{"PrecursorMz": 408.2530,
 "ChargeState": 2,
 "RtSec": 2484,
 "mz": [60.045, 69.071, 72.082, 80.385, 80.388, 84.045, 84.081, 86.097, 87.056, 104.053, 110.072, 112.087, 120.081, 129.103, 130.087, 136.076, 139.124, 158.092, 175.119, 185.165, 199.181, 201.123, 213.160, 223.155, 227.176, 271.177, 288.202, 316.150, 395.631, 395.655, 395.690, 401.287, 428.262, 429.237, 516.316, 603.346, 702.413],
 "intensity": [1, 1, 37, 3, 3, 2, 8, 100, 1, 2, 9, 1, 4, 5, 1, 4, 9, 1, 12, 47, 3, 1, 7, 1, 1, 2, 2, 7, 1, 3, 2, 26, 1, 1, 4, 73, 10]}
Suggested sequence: LVSDLIR - 99%
Molecular formula: C36H66N10O11
Calculated mass: 814.4913 Da
Matched intensity: 84%
Bond coverage: 6 of 6
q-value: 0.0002
From protein: Glycerol-3-phosphate dehydrogenase [NAD(+)] (A0A5K4EZX0)
Residues: 132-138
Protein's organism: Schistosoma mansoni
Observed mass: 814.491 Da
Order taken from the database: none
Assignments: 175.119 y1, 288.202 y2, 401.287 y3, 516.316 y4, 603.346 y5, 702.413 y6, 213.160 b2, 158.092 y1-NH3, 271.177 y2-NH3, 185.165 a2, 199.181 LI-CO internal, 227.176 LI internal, 316.150 SDL internal, 429.237 SDLI internal, 60.045 S immonium, 72.082 V immonium, 86.097 L/I immonium, 112.087 R-NH3 immonium

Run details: The sample under study is from Schistosoma mansoni. Sample conditions: material: esophageal fragment; time: adult, 45 days after mouse infection. Cleavage enzyme: trypsin.